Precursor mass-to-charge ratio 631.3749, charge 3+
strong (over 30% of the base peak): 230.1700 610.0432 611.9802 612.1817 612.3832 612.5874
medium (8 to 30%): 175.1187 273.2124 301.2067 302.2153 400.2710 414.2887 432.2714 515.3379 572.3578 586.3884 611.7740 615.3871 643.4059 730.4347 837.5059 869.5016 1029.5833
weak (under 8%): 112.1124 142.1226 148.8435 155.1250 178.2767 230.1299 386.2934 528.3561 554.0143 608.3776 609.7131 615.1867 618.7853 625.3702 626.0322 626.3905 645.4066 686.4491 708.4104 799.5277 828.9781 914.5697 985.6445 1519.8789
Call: [TMT6plex]-AITGASLADIM[Oxidation]AK[TMT6plex]R
Match confidence: almost certain
Mods: a TMT 6/10/11-plex tag on the N-terminus, oxidation on M11 and a TMT 6/10/11-plex tag on K13
Intensity explained: 47%
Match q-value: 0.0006
Annotated peaks:
  175.1187 y1
  230.1700 intact tag
  273.2124 a1
  301.2067 b1
  302.2153 y3++
  386.2934 a2
  400.2710 y5-CH4SO++
  414.2887 b2
  432.2714 y5++
  515.3379 b3
  572.3578 b4
  586.3884 y3-NH3
  610.0432 p-CH4SO+++
  625.3702 y9++
  643.4059 b5
  686.4491 y4-CH4SO
  730.4347 b6
  914.5697 y6-CH4SO
  1029.5833 b9

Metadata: Species listed for the study: Homo sapiens and Rattus norvegicus. The proteins had been digested by Arg-C. Data were collected with HCD fragmentation on Orbitrap Fusion Lumos.